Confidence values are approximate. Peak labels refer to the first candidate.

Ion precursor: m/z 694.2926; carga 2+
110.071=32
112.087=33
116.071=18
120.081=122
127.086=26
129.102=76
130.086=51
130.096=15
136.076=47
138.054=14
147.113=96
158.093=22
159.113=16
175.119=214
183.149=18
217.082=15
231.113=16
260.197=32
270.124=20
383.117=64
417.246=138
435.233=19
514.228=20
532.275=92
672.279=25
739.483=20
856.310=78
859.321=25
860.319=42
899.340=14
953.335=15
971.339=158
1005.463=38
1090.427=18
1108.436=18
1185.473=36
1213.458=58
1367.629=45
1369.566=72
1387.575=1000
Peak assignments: 175.119 (y(1) +R), 417.246 (y(3) +IE), 532.275 (y(4) +D), 1005.463 (y(8)), 383.117 (b(4)), 856.310 (b(8)), 971.339 (b(9) +D), 1213.458 (b(11) +IE), 158.093 (y(1)-NH3), 953.335 (b(9)-H2O), 1185.473 (a(11)), 1387.575 (p), 112.087 (imm R-NH3)
Proposed peptides: {"GSTDNLMDDIER + a sodium ion in place of a proton (+21.982 Da) (site open)": 0.40}
Neutral mass: 1386.571 Da

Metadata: The material is from Mus musculus. Recorded for this sample: material: testis; genotype: wild type; extract: PDCD5 immunoprecipitate. Digestion enzyme: trypsin. Data acquired on Q Exactive Plus. Note that fragments of known charge are reported as if singly charged.